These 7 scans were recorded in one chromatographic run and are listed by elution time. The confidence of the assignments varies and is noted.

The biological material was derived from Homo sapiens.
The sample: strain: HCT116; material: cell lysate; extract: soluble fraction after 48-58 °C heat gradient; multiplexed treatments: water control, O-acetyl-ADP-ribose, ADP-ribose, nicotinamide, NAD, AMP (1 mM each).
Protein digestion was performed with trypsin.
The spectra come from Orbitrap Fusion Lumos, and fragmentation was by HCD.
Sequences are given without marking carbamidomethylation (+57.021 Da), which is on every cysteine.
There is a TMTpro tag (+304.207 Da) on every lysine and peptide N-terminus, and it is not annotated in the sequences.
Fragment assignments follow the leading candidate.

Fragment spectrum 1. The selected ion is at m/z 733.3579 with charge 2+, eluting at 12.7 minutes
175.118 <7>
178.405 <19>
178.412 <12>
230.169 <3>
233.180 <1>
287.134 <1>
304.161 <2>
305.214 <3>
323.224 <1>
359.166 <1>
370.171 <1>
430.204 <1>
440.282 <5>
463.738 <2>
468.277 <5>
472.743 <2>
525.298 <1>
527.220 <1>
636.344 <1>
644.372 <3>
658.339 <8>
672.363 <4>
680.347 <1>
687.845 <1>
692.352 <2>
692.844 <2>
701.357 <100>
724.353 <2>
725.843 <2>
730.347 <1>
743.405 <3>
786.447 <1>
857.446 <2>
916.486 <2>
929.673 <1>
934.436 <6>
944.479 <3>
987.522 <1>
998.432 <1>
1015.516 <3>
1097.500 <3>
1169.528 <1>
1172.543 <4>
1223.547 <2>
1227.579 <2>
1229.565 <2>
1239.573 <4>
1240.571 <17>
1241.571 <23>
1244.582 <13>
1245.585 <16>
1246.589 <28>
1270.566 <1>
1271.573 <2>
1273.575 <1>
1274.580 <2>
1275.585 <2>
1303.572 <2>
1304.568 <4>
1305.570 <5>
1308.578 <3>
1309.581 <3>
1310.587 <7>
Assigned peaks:
175.12: y1 +R
304.16: y2 +E
998.43: y9
468.28: b1 +Y
525.30: b2 +G
672.36: b3 +F
743.41: b4 +A
857.45: b5 +N
944.48: b6 +S
1015.52: b7 +A
287.13: y2-NH3
730.35: y7-CH4SO
934.44: y9-CH4SO
1273.58: b9-H2O
440.28: a1
644.37: a3
916.49: a6
987.52: a7
701.36: precursor-CH4SO(2+)
724.35: precursor-H2O(2+)
305.21: whole tag
1274.58: b9-H2O 13C
1275.59: b9-H2O 13C2
Likeliest peptide: YGFANSAM(ox)ER
Probability correct: 0.90
Alternative assignments: none close
From protein: Fatty acid synthase (FASN, P49327) | Location: 2034-2043 | Termini: one end was not made by the enzyme

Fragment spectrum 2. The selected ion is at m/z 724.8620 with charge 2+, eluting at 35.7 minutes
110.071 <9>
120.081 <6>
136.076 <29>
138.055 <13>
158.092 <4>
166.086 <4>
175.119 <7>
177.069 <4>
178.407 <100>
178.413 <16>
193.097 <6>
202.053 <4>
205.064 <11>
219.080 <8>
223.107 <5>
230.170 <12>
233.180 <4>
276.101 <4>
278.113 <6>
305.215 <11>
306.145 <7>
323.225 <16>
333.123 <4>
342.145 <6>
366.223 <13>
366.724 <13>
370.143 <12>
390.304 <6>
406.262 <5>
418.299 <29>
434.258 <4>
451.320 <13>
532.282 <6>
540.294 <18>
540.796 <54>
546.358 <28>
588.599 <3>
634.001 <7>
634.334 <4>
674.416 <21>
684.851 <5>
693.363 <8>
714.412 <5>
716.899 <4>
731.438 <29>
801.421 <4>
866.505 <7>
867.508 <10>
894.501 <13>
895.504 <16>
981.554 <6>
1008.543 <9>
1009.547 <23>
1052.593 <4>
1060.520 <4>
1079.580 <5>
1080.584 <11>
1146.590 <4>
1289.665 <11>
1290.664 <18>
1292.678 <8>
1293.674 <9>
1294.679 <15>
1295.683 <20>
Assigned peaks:
166.09: y1 +F
223.11: y2 +G
370.14: y3 +M(ox)
418.30: b1 +L
546.36: b2 +Q
674.42: b3 +Q
731.44: b4 +G
894.50: b5 +Y
1008.54: b6 +N
1079.58: b7 +A
306.15: y3-CH4SO
714.41: b4-NH3
390.30: a1
866.51: a5
276.10: int. AM(ox)G
333.12: int. NAM(ox)
120.08: imm. F
136.08: imm. Y
305.22: whole tag
Likeliest peptide: LQQGYNAM(ox)GF
Probability correct: 0.99
Alternative assignments: none close
From protein: Palmitoyl-protein thioesterase 1 (PPT1, P50897) | Location: 105-114 | Termini: one end was not made by the enzyme

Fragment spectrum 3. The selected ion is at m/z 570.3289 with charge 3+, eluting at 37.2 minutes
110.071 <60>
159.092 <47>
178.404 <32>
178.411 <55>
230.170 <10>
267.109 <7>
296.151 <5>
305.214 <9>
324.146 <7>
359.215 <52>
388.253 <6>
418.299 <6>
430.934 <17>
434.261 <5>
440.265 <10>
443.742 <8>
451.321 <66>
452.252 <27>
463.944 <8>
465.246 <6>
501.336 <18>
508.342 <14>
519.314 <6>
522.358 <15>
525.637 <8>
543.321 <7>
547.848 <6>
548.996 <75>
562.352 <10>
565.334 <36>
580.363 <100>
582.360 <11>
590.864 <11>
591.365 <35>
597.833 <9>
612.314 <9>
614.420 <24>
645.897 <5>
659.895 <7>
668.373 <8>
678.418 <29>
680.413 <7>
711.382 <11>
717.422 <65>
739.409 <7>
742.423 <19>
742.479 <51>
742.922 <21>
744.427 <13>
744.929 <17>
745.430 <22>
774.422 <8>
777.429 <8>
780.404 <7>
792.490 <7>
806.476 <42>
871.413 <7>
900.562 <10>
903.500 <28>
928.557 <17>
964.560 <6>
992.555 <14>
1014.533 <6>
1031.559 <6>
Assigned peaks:
451.32: y1 +K
580.36: y2 +E
717.42: y3 +H
359.22: y3(2+)
903.50: y4 +W
1031.56: y5 +Q
452.25: b1 +M(ox)
565.33: b2 +L
678.42: b3 +L
806.48: b4 +Q
992.56: b5 +W
562.35: y2-H2O
443.74: y4-NH3(2+)
1014.53: y5-NH3
501.34: b2-CH4SO
614.42: b3-CH4SO
742.48: b4-CH4SO
928.56: b5-CH4SO
964.56: a5
549.00: precursor-CH4SO(3+)
267.11: int. HE
296.15: int. WH-CO
324.15: int. WH
110.07: imm. H
159.09: imm. W
305.21: whole tag
Likeliest peptide: M(ox)LLQWHEK
Probability correct: 0.99
Alternative assignments: none close
From protein: Actin-related protein 2/3 complex subunit 5 (ARPC5, O15511) | Location: 124-131 | Termini: one end was not made by the enzyme

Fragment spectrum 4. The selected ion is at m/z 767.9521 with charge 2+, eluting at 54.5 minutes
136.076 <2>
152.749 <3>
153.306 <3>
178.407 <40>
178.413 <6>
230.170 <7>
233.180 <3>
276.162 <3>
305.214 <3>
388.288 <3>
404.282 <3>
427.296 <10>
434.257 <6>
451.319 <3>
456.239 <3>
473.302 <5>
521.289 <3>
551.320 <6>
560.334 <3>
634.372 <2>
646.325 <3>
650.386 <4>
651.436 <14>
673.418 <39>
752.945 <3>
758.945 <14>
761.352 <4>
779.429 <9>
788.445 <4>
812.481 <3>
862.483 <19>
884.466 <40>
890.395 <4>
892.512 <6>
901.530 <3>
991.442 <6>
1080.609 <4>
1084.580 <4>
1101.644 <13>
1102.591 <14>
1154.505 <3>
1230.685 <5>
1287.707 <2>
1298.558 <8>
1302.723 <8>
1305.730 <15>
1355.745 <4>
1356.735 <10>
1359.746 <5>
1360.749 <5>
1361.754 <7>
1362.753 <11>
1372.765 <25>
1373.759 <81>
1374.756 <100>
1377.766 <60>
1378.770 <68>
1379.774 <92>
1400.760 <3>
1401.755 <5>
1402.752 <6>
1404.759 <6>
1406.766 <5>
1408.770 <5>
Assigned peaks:
451.32: y1 +K
651.44: y3 +LS
788.45: y4 +D(na)
901.53: y5 +L
1101.64: y7 +SI
551.32: y7(2+)
434.26: b1 +E
521.29: b2 +S
634.37: b3 +I
884.47: b5 +LD(na)
1084.58: b7 +LS
758.95: precursor-H2O(2+)
305.21: whole tag
Likeliest peptide: ESILDLSK + a sodium ion in place of a proton (+21.982 Da) (site open)
Probability correct: 0.40
Alternative assignments: none close

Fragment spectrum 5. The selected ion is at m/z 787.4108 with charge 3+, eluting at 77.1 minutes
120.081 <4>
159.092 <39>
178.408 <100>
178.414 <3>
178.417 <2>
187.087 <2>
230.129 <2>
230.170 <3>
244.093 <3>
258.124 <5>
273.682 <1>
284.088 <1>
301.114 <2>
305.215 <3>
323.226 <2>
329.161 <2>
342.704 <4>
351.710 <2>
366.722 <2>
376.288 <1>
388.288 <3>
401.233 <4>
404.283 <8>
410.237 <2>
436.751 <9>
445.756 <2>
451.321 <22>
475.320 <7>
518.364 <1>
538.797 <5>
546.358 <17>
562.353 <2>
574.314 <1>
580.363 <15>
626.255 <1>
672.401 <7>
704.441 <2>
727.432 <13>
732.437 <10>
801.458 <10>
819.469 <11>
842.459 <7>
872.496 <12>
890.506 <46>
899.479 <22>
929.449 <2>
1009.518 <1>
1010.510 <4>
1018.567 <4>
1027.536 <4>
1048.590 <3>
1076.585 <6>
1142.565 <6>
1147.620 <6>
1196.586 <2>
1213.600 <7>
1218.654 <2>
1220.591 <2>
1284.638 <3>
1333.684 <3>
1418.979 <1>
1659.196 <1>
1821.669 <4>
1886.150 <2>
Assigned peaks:
451.32: y1 +K
580.36: y2 +E
727.43: y3 +F
842.46: y4 +D
899.48: y5 +G
1027.54: y6 +Q
1142.57: y7 +D
1213.60: y8 +A
1284.64: y9 +A
404.28: b1 +V
475.32: b2 +A
546.36: b3 +A
732.44: b4 +W
819.47: b5 +S
890.51: b6 +A
1076.59: b7 +W
1147.62: b8 +A
1218.65: b9 +A
1333.68: b10 +D
562.35: y2-H2O
1010.51: y6-NH3
1196.59: y8-NH3
801.46: b5-H2O
872.50: b6-H2O
376.29: a1
518.36: a3
704.44: a4
1048.59: a7
230.13: int. AW-CO
244.09: int. DQ
258.12: int. AW
301.11: int. DQG
329.16: int. AAW
120.08: imm. F
159.09: imm. W
305.22: whole tag
Likeliest peptide: VAAWSAWAADQGDFEK
Probability correct: 0.99
Alternative assignments: none close
From protein: Epidermal growth factor receptor kinase substrate 8 (EPS8, Q12929) | Location: 233-248

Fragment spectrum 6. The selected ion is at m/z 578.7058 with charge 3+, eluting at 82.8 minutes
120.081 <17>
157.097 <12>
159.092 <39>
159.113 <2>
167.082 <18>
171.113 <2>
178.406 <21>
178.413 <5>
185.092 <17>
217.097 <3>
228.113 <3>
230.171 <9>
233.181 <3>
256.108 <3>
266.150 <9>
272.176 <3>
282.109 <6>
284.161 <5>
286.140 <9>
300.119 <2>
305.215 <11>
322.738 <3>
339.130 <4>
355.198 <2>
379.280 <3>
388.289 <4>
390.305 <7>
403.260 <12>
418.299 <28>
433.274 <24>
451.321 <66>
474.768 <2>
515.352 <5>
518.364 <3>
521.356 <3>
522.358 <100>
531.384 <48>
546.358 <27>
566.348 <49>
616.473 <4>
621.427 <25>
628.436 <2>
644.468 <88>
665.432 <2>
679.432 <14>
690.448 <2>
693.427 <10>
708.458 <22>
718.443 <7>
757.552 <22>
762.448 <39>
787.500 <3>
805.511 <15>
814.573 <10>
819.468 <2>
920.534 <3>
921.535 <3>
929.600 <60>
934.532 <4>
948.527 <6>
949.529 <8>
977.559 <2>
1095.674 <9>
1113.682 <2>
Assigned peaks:
451.32: y1 +K
522.36: y2 +A
621.43: y3 +V
708.46: y4 +S
805.51: y5 +P
403.26: y5(2+)
920.53: y6 +D
977.56: y7 +G
418.30: b1 +I
531.38: b2 +L
644.47: b3 +L
757.55: b4 +I
814.57: b5 +G
929.60: b6 +D
1113.68: b8 +PS
690.45: y4-H2O
787.50: y5-H2O
1095.67: b8-H2O
390.31: a1
616.47: a3
157.10: int. PS-CO
167.08: int. PS-H2O
171.11: int. IG
185.09: int. PS
266.15: int. PSV-H2O
282.11: int. DPS-H2O
284.16: int. PSV
286.14: int. IGD
300.12: int. DPS
355.20: int. PSVA
305.22: whole tag
Likeliest peptide: ILLIGDPSVAK
Probability correct: 0.99
Alternative assignments: none close
From protein: DNA replication licensing factor MCM3 (MCM3, P25205) | Location: 341-351 | Termini: one end was not made by the enzyme

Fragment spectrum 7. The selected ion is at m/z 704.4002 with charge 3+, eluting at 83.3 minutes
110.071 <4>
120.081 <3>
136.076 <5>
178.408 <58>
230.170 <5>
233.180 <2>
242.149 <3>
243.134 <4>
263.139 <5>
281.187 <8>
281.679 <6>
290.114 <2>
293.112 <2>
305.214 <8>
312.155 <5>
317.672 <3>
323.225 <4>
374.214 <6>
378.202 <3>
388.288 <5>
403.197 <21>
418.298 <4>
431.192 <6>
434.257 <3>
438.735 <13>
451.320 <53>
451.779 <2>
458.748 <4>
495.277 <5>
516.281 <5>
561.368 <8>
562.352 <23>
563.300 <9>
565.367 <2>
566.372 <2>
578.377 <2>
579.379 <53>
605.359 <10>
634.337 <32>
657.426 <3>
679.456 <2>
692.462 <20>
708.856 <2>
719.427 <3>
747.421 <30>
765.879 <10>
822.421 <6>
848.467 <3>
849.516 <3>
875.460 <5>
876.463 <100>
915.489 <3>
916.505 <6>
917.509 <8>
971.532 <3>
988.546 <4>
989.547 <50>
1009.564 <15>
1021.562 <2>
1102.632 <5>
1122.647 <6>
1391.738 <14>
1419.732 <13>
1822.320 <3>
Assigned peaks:
451.32: y1 +K
579.38: y2 +Q
692.46: y3 +I
1009.56: y6 +N(-nh3)GY
1122.65: y7 +I
434.26: b1 +E
563.30: b2 +E
634.34: b3 +A
747.42: b4 +L
876.46: b5 +E
989.55: b6 +L
1102.63: b7 +I
1419.73: b10 +N(-nh3)GY
561.37: y2-H2O
562.35: y2-NH3
281.68: y2-NH3(2+)
971.53: b6-H2O
719.43: a4
848.47: a5
1391.74: a10
242.15: int. IQ
243.13: int. LE
431.19: int. IN(-nh3)GY
136.08: imm. Y
305.21: whole tag
Likeliest peptide: EEALELIN(-nh3)GYIQK
Probability correct: 0.70
Alternative assignments: none close